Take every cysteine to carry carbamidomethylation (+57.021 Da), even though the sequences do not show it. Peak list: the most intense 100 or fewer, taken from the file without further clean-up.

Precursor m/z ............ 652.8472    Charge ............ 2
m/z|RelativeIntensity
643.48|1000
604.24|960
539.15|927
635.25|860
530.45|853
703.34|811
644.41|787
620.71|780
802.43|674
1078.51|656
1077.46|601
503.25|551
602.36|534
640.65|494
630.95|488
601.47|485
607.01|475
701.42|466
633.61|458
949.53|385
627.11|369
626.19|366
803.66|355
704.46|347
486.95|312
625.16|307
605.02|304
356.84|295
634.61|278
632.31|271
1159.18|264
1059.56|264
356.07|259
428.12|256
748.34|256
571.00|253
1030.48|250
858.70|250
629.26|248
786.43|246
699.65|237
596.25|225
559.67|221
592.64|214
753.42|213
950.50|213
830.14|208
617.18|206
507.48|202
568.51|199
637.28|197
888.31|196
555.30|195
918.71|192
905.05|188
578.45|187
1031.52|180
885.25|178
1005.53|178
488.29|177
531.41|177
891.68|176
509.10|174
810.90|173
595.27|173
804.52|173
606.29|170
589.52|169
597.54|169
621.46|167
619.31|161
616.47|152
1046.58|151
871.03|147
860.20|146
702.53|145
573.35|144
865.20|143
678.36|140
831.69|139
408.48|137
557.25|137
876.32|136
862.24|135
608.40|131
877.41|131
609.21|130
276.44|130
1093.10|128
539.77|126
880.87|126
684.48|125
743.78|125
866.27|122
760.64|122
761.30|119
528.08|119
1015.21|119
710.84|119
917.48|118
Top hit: NIQM[Oxidation]VVTDIQK
Confidence: 0.99
Formula: C55H97N15O19S
Share of listed intensity explained: 24%
Bond coverage: 7 of 10
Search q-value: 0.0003
Taxon: Ceratopteris richardii
Precursor neutral mass: 1303.680 Da
Assignments: b3 at 356.07; y4 or b4 at 503.25; b5 at 602.36; y5 at 604.24; b6 at 701.42; b6 13C at 702.53; y6 at 703.34; y6 13C at 704.46; y7 at 802.43; b8 at 917.48; y8 at 949.53; y8 13C at 950.50; b9 at 1030.48; b9 13C at 1031.52; y9-H2O at 1059.56; y9 at 1077.46

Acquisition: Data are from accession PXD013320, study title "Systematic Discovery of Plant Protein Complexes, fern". The sample material stems from Ceratopteris richardii. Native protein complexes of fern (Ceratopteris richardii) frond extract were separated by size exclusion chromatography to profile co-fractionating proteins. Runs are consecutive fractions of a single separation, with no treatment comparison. Recorded for this sample: run type: fraction series; material: frond extract; extract: native extract, size exclusion chromatography. Protease: trypsin. Instrument of acquisition: Orbitrap Fusion. Fragment tolerance: 0.5 m/z.